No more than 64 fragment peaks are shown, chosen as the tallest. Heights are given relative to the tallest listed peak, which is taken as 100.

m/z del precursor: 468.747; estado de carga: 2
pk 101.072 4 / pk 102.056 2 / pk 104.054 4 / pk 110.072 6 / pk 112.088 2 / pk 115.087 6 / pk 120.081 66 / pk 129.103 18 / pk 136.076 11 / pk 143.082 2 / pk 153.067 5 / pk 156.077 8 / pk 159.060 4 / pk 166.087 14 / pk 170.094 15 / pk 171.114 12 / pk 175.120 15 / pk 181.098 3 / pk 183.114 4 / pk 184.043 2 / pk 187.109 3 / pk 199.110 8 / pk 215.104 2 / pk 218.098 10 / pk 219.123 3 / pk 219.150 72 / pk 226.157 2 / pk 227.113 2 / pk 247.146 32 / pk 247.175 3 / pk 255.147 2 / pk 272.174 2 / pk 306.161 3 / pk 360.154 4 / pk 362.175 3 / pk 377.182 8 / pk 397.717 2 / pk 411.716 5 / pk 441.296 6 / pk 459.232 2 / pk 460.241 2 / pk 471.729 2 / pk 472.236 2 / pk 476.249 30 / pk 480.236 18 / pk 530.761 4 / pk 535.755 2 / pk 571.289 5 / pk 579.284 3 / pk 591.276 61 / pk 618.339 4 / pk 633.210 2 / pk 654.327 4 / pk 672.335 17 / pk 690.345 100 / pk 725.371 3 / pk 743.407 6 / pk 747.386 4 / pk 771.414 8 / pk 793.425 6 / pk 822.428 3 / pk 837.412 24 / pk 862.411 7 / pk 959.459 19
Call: VFVDVSDR
Conf.: confident, 99%
Mods: none
Chemical formula: C41H65N11O14
Share of listed intensity explained: 61%
Bonds covered: 6 of 7
Source protein: ATP-dependent 6-phosphofructokinase (pfkA, A0A1M6DFJ2)
Position in protein: 95-102
Neutral mass: 935.479 Da
Order not shown by the fragments: S6-D7
Peak annotations:
| m/z | ion |
|---|---|
| 112.088 | imm R-NH3 |
| 120.081 | imm F |
| 175.120 | y1 |
| 187.109 | VS internal |
| 215.104 | VD internal |
| 219.150 | a2 |
| 247.146 | b2 |
| 360.154 | y3-NH3 |
| 362.175 | FVD internal |
| 377.182 | y3 |
| 476.249 | y4 |
| 591.276 | y5 |
| 672.335 | y6-H2O |
| 690.345 | y6 |
| 837.412 | y7 |

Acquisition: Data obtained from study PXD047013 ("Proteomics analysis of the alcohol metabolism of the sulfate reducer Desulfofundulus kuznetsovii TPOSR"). The sample is from Desulfofundulus sp. TPOSR. Protease: trypsin. The spectra come from Orbitrap Exploris 480, and fragmentation was by HCD.